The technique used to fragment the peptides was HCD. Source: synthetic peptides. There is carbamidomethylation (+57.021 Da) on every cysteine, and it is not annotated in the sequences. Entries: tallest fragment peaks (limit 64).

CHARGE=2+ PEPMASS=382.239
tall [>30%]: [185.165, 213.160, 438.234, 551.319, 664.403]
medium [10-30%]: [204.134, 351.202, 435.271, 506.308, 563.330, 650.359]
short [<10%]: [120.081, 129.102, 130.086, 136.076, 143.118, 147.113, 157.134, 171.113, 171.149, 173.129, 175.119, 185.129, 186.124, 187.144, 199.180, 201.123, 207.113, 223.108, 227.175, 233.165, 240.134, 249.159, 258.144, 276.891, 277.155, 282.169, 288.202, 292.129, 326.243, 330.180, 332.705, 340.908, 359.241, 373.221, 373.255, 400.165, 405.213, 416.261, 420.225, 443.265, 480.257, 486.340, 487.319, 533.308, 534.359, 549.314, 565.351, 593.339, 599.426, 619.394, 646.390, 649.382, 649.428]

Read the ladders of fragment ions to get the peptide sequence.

The precursor appears at m/z 382.239 with charge 2+; its neutral mass is 762.463 Da.

y series | from C-terminus | start H2O + H+ (19.018):
y1 147.113: +128.095 = K
y2 204.134: +57.021 = G
y3 351.202: +147.068 = F
y4 438.234: +87.032 = S
y5 551.319: +113.085 = L/I
y6 664.403: +113.084 = L/I
From the end of the y ladder to the whole peptide (MH+): 99.07 = V

Start at 1.007 (a proton) and follow the b series from the N-terminus:
b2 213.160: +212.153 = a gap consistent with L/I + V
b3 326.243: +113.083 = L/I

The spectrum matches VLLSFGK, whose calculated mass is 762.464 Da. The masses do not tell L from I, so that choice is not read from the ladders.

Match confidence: very high
Interpreted peaks: y1 147.113, y2 204.134, y3 351.202, y4 438.234, y5 551.319, y6 664.403, y6^2+ 332.705, b2 213.160, b3 326.243, y1-H2O 129.102, y1-NH3 130.086, y2-H2O 186.124, y4-H2O 420.225, y5-H2O 533.308, y6-H2O 646.390, a2 185.165, internal-LS-CO 173.129, internal-LL-CO 199.180, internal-LS 201.123, internal-LL 227.175, internal-SFG 292.129, internal-LSFG 405.213, imm. F 120.081